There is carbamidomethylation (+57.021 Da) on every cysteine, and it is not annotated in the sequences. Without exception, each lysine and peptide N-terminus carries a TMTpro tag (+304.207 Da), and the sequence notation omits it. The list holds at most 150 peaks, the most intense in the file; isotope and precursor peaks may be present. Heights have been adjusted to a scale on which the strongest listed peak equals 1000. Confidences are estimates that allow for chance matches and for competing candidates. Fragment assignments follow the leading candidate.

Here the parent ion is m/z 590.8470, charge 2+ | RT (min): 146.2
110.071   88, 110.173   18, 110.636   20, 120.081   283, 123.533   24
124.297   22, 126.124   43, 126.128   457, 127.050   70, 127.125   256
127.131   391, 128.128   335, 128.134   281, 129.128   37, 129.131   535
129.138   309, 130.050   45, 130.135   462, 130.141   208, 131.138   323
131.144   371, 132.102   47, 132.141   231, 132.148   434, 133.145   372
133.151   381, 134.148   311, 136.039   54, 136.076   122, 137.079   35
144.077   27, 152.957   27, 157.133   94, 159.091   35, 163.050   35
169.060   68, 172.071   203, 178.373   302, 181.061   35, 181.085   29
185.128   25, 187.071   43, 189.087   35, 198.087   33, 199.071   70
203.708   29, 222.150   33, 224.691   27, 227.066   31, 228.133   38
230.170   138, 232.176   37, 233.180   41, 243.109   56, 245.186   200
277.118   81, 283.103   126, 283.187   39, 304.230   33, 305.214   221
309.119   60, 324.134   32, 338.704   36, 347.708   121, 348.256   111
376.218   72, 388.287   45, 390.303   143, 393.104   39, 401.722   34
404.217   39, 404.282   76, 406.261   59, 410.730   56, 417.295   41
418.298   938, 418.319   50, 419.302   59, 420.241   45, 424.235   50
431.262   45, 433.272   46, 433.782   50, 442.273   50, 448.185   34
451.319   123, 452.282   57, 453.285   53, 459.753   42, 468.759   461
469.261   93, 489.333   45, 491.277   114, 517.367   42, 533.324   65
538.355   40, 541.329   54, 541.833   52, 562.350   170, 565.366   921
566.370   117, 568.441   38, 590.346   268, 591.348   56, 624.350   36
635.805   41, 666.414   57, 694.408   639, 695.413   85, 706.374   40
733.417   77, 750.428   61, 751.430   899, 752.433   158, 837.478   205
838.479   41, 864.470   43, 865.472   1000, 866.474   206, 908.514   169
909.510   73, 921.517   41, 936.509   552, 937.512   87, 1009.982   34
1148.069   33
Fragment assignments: 245.186 y2 +LL, 418.298 b1 +L, 565.366 b2 +F, 694.408 b3 +E, 751.430 b4 +G, 865.472 b5 +N, 936.509 b6 +A, 733.417 b4-H2O, 390.303 a1, 666.414 a3, 837.478 a5, 908.514 a6, 144.077 internal GN-CO, 157.133 internal AL-CO, 169.060 internal EG-H2O, 172.071 internal GN, 185.128 internal AL, 187.071 internal EG, 243.109 internal GNA, 277.118 internal FE, 448.185 internal FEGN, 120.081 imm F, 305.214 whole tag, 126.124 tag reporter, 126.128 tag reporter, 127.125 tag reporter, 127.131 tag reporter, 128.128 tag reporter, 128.134 tag reporter, 129.128 tag reporter, 129.131 tag reporter, 129.138 tag reporter, 130.135 tag reporter, 130.141 tag reporter, 131.138 tag reporter, 131.144 tag reporter, 132.141 tag reporter, 132.148 tag reporter, 133.145 tag reporter, 133.151 tag reporter, 134.148 tag reporter, 419.302 b1 13C, 566.370 b2 13C, 695.413 b3 13C, 752.433 b4 13C, 838.479 a5 13C, 866.474 b5 13C, 909.510 a6 13C, 937.512 b6 13C
Suggested sequence: LFEGNALL (very high, 98%)
PTMs: only the fixed ones; Mass error: -2.5 ppm; Backbone bonds with an ion: 6 of 7; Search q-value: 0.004; Source protein: Small ribosomal subunit protein uS4 (Rps9, Q6ZWN5); Residues: 71-78; Organism: Mus musculus; Peptide ends: one end was not made by the enzyme; Residues the ladder does not order: none

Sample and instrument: Sampled organism(s): Mus musculus. Sample conditions: material: pancreas tissue; extract: phosphopeptide enrichment (Fe-NTA). Peptides were produced with trypsin as the protease. Fragmentation was carried out by HCD, with Orbitrap Fusion Lumos as the instrument.